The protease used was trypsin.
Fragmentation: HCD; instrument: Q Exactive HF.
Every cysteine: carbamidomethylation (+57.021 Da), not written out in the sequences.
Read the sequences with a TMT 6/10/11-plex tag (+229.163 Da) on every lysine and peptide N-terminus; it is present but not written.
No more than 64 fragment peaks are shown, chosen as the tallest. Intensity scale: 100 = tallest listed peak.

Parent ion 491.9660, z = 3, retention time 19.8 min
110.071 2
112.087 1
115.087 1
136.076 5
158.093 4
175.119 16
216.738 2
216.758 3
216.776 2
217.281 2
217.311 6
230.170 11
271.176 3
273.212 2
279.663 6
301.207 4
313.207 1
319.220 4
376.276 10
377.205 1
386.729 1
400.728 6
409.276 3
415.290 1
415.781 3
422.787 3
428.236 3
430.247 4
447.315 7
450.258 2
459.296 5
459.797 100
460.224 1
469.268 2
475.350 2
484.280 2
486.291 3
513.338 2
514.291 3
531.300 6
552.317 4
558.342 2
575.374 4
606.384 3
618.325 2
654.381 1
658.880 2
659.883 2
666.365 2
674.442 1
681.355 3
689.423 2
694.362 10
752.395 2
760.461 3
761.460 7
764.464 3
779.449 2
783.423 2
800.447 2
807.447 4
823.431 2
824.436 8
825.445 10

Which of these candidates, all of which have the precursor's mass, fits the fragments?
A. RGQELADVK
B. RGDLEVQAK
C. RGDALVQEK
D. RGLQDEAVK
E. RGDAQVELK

Best fit: B
In terms of matched b and y ions, the counts are 2 for A, 9 for B, 2 for C, 2 for D and 2 for E.

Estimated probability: 0.99
Assigned peaks: imm R-NH3 (112.087), cleaved tag (230.170), b3++ (279.663), y1 (376.276), b5++ (400.728), y2 (447.315), b6++ (450.258), prec-NH3+++ (486.291), b7++ (514.291), y3-NH3 (558.342), y3 (575.374), b4-NH3 (654.381), y4 (674.442), b5-NH3 (783.423), b5 (800.447)